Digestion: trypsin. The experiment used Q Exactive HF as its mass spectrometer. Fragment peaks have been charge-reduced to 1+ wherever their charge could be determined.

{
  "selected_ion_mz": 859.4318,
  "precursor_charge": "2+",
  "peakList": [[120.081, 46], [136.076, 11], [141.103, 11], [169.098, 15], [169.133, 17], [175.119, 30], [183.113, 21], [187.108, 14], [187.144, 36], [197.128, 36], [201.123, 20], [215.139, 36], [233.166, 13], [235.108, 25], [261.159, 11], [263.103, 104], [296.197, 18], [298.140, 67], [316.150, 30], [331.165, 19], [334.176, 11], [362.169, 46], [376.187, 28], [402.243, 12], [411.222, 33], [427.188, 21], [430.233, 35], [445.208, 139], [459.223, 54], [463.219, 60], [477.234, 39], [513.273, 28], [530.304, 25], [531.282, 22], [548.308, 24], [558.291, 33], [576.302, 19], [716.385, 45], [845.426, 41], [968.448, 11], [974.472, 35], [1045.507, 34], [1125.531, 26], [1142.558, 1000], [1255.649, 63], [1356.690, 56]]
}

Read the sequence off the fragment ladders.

For the precursor at m/z 859.4318 in charge state 2+, the neutral mass is 1716.849 Da.

y series, read from the C-terminus, starting from water plus a proton (19.018):
y1 175.119: +156.101 = R
y3 402.243: +227.124 = possibly A + R, or L/I + N, or Q + V
y4 530.304: +128.061 = Q
y5 716.385: +186.081 = W
y6 845.426: +129.041 = E
y7 974.472: +129.046 = E
y8 1045.507: +71.035 = A
y9 1142.558: +97.051 = P
y10 1255.649: +113.091 = L/I
y11 1356.690: +101.041 = T
How far from the last y ion to MH+? 361.17 = an unresolved gap

Start at 1.007 (a proton) and follow the b series from the N-terminus:
b2 263.103: +262.096 = possibly D + F, or M + M
b3 362.169: +99.066 = V
b4 463.219: +101.050 = T
b5 576.302: +113.083 = L/I

The steps fix (262.096 Da)VTLPAEEWQ(227.124 Da)R, where a mass stands for residues that they leave open. Read L as L or I.

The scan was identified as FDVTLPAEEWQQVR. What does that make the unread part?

262.096 = FD (calculated 262.095)
227.124 = QV (calculated 227.127)
The whole peptide comes to 1716.847 Da, against 1716.849 measured.

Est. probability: 99%
Peak assignments:
175.119,y1
402.243,y3
530.304,y4
716.385,y5
845.426,y6
974.472,y7
1045.507,y8
1142.558,y9
1255.649,y10
1356.690,y11
263.103,b2
362.169,b3
463.219,b4
576.302,b5
513.273,y4-NH3
1125.531,y9-NH3
445.208,b4-H2O
558.291,b5-H2O
235.108,a2
334.176,a3
548.308,a5
141.103,PA-CO internal
169.098,PA internal
183.113,VT-H2O internal
187.144,TL-CO internal
197.128,TL-H2O internal
201.123,VT internal
215.139,TL internal
298.140,PAE internal
316.150,DVT internal
411.222,LPAE internal
120.081,F immonium